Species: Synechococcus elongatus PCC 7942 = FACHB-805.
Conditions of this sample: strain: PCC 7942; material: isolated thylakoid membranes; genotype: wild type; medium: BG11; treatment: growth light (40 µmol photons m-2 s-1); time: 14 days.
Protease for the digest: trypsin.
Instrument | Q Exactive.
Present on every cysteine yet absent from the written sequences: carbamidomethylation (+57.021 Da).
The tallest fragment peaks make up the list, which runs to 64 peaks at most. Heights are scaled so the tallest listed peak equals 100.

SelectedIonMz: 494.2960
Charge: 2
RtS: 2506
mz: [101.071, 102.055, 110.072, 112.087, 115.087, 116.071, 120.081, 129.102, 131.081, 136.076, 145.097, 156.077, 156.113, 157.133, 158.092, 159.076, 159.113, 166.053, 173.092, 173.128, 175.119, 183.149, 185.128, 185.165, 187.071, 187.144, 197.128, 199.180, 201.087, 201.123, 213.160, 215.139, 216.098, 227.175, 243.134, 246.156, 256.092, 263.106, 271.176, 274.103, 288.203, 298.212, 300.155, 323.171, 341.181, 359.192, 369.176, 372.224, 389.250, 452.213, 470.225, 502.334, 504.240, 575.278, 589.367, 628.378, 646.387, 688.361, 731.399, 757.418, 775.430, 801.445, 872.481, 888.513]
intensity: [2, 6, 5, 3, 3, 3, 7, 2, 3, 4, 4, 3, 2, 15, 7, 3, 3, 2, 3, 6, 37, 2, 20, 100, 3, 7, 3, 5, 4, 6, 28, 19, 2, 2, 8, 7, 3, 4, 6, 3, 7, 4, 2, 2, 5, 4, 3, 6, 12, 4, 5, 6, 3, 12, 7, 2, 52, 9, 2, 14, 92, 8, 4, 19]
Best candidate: VLEGSLTLR
Confidence: high, 99%
Modified residues: none; Formula: C43H78N12O14; Error: +1.4 ppm; Backbone bonds with an ion: 8 of 8; Measured neutral mass: 986.577 Da; Order taken from the database: none
Peak assignments: E immonium = 102.055, R-NH3 immonium = 112.087, y1-NH3 = 158.092, int(EG-CO) = 159.076, int(SL-CO) = 173.128, y1 = 175.119, a2 = 185.165, int(EG) = 187.071, int(LT-CO) = 187.144, int(LT-H2O) = 197.128, int(SL) = 201.123, b2 = 213.160, int(LT) = 215.139, int(LE) = 243.134, int(EGS-H2O) = 256.092, y2-NH3 = 271.176, int(EGS) = 274.103, y2 = 288.203, int(LEG) = 300.155, int(GSLT) = 359.192, y3-NH3 = 372.224, y3 = 389.250, y4 = 502.334, y5 = 589.367, y6-H2O = 628.378, y6 = 646.387, y7-H2O = 757.418, y7 = 775.430, y8 = 888.513